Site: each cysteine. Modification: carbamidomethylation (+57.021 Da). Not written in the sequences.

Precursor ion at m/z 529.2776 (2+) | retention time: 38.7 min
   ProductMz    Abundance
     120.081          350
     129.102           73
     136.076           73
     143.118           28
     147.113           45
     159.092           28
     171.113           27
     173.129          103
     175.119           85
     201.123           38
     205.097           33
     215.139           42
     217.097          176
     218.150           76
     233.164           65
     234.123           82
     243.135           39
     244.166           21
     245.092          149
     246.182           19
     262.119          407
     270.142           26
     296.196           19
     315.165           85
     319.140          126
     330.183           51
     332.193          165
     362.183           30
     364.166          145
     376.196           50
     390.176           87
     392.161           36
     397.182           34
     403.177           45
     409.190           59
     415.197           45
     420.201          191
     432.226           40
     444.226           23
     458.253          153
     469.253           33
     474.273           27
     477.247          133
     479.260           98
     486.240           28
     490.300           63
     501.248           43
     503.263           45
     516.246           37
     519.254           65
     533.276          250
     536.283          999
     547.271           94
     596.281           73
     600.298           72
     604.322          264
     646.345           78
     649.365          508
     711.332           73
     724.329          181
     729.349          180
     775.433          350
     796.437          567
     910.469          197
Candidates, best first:
1. FNFIGFNAK (99%)
Modified residues: none; Mass error: +1.3 ppm; Bond coverage: 8 of 8; Neutral mass: 1056.541 Da; Stretches of unproven order: none
Explained peaks: 147.113 = y1+ +K, 218.150 = y2+ +A, 332.193 = y3+ +N, 479.260 = y4+ +F, 536.283 = y5+ +G, 649.365 = y6+ +I, 796.437 = y7+ +F, 910.469 = y8+ +N, 262.119 = b2+ +FN, 409.190 = b3+ +F, 129.102 = y1-H2O+, 201.123 = y2-NH3+, 315.165 = y3-NH3+, 519.254 = y5-NH3+, 245.092 = b2-NH3+, 392.161 = b3-NH3+, 234.123 = a2+, 143.118 = int IG-CO, 171.113 = int IG, 205.097 = int GF, 319.140 = int GFN, 390.176 = int GFNA, 432.226 = int NFIG, 120.081 = imm. F

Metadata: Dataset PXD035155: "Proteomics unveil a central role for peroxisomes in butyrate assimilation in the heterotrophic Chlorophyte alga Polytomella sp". Sample: Polytomella sp. SAG 198.80. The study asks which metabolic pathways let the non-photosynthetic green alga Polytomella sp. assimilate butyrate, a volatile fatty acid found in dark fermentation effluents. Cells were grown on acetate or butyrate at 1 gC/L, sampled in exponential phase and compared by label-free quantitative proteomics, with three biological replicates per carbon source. Recorded for this sample: strain: SAG 198.80; material: cells; medium: HBP medium with butyrate (1 gC/L); time: exponential growth phase. Proteolysis: trypsin. MS instrument: Q Exactive HF.